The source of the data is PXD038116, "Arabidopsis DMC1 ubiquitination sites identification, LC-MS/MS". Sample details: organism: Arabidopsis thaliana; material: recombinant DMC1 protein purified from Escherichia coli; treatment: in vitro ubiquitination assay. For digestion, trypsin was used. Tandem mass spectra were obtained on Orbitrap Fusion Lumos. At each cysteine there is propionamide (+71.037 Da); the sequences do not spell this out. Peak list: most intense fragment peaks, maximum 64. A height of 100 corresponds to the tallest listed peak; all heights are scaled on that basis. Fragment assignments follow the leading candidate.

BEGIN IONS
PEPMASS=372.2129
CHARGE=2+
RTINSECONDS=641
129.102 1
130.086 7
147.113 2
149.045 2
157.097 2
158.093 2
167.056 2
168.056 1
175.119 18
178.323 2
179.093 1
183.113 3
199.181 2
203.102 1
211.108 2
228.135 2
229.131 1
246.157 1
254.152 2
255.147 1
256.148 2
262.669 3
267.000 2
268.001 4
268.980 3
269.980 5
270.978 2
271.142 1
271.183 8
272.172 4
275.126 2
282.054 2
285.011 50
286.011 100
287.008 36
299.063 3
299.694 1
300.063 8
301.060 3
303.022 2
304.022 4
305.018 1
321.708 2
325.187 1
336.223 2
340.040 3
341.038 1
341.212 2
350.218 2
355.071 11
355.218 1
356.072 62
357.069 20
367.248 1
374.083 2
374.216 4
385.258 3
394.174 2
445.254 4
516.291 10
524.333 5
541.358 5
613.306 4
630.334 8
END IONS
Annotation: y1 +R (175.12); y2 +A (246.16); y3 +Q (374.22); y4 +A (445.25); y5 +A (516.29); y6 +N (630.33); b2 +LN (228.14); y1-NH3 (158.09); y2-NH3 (229.13); y6-NH3 (613.31); b2-NH3 (211.11)
Shortlist:
1) LNAAQAR, probable
Modified residues: none | Elemental formula: C30H54N12O10 | Calculated mass: 742.4086 Da | Precursor mass error: +3.6 ppm | Cleavages seen: 6 of 6 | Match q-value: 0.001 | Neutral mass: 742.411 Da | Order not fixed by the main ion series: none